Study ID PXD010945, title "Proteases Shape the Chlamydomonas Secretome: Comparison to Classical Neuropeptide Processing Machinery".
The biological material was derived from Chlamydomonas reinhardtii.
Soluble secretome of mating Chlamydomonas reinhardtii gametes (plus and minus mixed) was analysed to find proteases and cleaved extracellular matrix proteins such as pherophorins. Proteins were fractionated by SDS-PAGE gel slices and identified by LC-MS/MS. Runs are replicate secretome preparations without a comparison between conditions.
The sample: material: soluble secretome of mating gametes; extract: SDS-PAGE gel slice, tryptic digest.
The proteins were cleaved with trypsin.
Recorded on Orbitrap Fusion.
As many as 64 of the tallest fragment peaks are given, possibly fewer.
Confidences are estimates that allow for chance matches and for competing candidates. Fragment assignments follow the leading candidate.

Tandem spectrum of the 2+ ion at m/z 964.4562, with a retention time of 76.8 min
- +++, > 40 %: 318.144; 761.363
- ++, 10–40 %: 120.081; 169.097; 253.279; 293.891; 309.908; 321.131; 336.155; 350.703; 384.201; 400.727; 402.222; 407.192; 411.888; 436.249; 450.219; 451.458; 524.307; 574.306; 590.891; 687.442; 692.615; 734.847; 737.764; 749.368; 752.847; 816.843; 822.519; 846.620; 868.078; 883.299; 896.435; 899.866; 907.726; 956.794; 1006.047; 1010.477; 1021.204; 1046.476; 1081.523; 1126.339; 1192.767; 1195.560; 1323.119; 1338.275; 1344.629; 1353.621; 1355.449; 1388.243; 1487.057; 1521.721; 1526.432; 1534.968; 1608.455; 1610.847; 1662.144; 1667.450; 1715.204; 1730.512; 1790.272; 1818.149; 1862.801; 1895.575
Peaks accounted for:
- 450.22: y4
- 749.37: y7 +GIE
- 896.44: y8 +F
- 1010.48: y9 +N
- 1081.52: y10 +A
- 1195.56: y11 +N
- 1353.62: y13 +SA
- 1521.72: y15 +PA
- 761.36: y15++
- 336.16: b3 +STF
- 407.19: b4 +A
- 752.85: y15-NH3++
- 318.14: b3-H2O
- 120.08: Imm-F
Rank 1: STFAPASANANFGIEDSTK [very high, 99%]
Mods: none | Calculated mass: 1926.8959 Da | Error: +1.0 ppm | Bonds covered: 9 of 18 | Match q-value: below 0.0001 | Protein match: Importin subunit alpha (CHLRE_04g215850v5, A8J9Q1) | Species: Chlamydomonas reinhardtii | Order not shown by the fragments: S1-F3, P5-A6, S7-A8, G13-E15, D16-K19